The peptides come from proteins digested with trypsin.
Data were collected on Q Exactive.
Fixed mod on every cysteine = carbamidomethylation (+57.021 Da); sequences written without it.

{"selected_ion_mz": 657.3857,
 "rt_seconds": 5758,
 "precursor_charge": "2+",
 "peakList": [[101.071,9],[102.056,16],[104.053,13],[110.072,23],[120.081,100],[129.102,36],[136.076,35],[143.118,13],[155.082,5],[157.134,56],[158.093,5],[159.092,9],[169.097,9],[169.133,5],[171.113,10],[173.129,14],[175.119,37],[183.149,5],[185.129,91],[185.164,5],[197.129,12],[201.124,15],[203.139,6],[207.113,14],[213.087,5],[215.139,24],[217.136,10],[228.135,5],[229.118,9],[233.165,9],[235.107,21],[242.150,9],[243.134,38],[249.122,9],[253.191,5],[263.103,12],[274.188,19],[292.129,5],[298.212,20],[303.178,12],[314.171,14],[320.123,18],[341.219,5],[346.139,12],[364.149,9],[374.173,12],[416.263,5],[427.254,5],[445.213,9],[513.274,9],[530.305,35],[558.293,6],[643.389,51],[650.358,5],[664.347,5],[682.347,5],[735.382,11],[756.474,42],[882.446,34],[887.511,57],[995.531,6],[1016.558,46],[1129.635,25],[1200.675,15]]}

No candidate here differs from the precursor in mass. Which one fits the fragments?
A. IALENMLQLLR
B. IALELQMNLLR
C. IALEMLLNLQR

It's C: IALEMLLNLQR. b and y ions matched: 8 for A, 8 for B and 14 for C.

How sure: secure, 99%
Fragment assignments:
101.07,Imm-Q
102.06,Imm-E
104.05,Imm-M
157.13,a(2)
158.09,y(1)-NH3
175.12,y(1)
185.13,b(2)
215.14,internal LE-CO
228.14,internal LN
242.15,internal LQ
243.13,internal LE
298.21,b(3)
303.18,y(2)
314.17,internal ALE
341.22,internal LLN
374.17,internal LEM
416.26,y(3)
427.25,b(4)
445.21,internal ALEM
513.27,y(4)-NH3
530.31,y(4)
558.29,b(5)
643.39,y(5)
756.47,y(6)
887.51,y(7)
1016.56,y(8)
1129.64,y(9)
1200.68,y(10)